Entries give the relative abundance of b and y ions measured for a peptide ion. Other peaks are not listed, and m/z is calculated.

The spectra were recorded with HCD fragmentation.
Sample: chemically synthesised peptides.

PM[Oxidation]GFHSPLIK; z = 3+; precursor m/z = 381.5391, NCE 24
* 147.11 -> 54 (y1)
* 187.14 -> 14 (y3^2)
* 235.67 -> 24 (y4^2)
* 245.10 -> 9 (b2)
* 260.20 -> 23 (y2)
* 279.19 -> 17 (y5^2)
* 293.63 -> 100 (b5^2)
* 302.12 -> 2 (b3)
* 337.14 -> 86 (b6^2)
* 347.72 -> 9 (y6^2)
* 373.28 -> 10 (y3)
* 385.67 -> 9 (b7^2)
* 421.25 -> 2 (y7^2)
* 442.21 -> 82 (b8^2)
* 449.19 -> 16 (b4)
* 449.76 -> 23 (y8^2)
* 470.33 -> 80 (y4)
* 498.75 -> 14 (b9^2)
* 523.28 -> 37 (y9^2)
* 557.37 -> 42 (y5)
* 586.24 -> 11 (b5)
* 673.28 -> 7 (b6)
* 694.42 -> 1 (y6)
* 883.41 -> 14 (b8)

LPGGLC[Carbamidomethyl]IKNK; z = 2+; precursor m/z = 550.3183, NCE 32
* 147.11 -> 4 (y1)
* 211.14 -> 4 (b2)
* 261.16 -> 7 (y2)
* 268.17 -> 1 (b3)
* 325.19 -> 3 (b4)
* 388.23 -> 1 (y6^2)
* 389.25 -> 4 (y3)
* 416.74 -> 1 (y7^2)
* 438.27 -> 1 (b5)
* 445.25 -> 4 (y8^2)
* 477.27 -> 1 (b9^2)
* 493.78 -> 100 (y9^2)
* 502.33 -> 2 (y4)
* 598.30 -> 4 (b6)
* 662.37 -> 5 (y5)
* 711.39 -> 1 (b7)
* 775.45 -> 1 (y6)
* 832.47 -> 4 (y7)
* 839.48 -> 1 (b8)
* 889.49 -> 19 (y8)
* 953.52 -> 1 (b9)
* 986.55 -> 7 (y9)

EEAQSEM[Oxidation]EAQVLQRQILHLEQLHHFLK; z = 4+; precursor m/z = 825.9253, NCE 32
* 147.11 -> 33 (y1)
* 204.14 -> 9 (y3^2)
* 259.09 -> 100 (b2)
* 260.20 -> 34 (y2)
* 330.13 -> 17 (b3)
* 407.27 -> 45 (y3)
* 544.32 -> 44 (y4)
* 582.83 -> 10 (y9^2)
* 651.36 -> 22 (y10^2)
* 681.38 -> 16 (y5)
* 707.90 -> 16 (y11^2)
* 784.45 -> 29 (y19^3)
* 827.47 -> 50 (y20^3)
* 828.47 -> 24 (y13^2)
* 876.48 -> 20 (y21^3)
* 919.49 -> 26 (y22^3)
* 948.50 -> 73 (y23^3)
* 1051.57 -> 34 (y8)
* 1164.65 -> 21 (y9)

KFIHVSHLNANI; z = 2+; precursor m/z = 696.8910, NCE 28
* 132.10 -> 3 (y1)
* 246.14 -> 27 (y2)
* 276.17 -> 14 (b2)
* 317.18 -> 7 (y3)
* 389.25 -> 27 (b3)
* 425.24 -> 11 (b7^2)
* 431.22 -> 8 (y4)
* 481.78 -> 19 (b8^2)
* 502.77 -> 3 (y9^2)
* 526.31 -> 27 (b4)
* 538.80 -> 85 (b9^2)
* 544.31 -> 5 (y5)
* 559.31 -> 5 (y10^2)
* 574.32 -> 95 (b10^2)
* 625.38 -> 36 (b5)
* 631.34 -> 100 (b11^2)
* 632.84 -> 6 (y11^2)
* 681.37 -> 9 (y6)
* 712.41 -> 11 (b6)
* 768.40 -> 25 (y7)
* 849.47 -> 22 (b7)
* 867.47 -> 12 (y8)
* 962.56 -> 26 (b8)
* 1004.53 -> 26 (y9)
* 1076.60 -> 12 (b9)
* 1117.61 -> 13 (y10)
* 1147.64 -> 12 (b10)
* 1264.68 -> 5 (y11)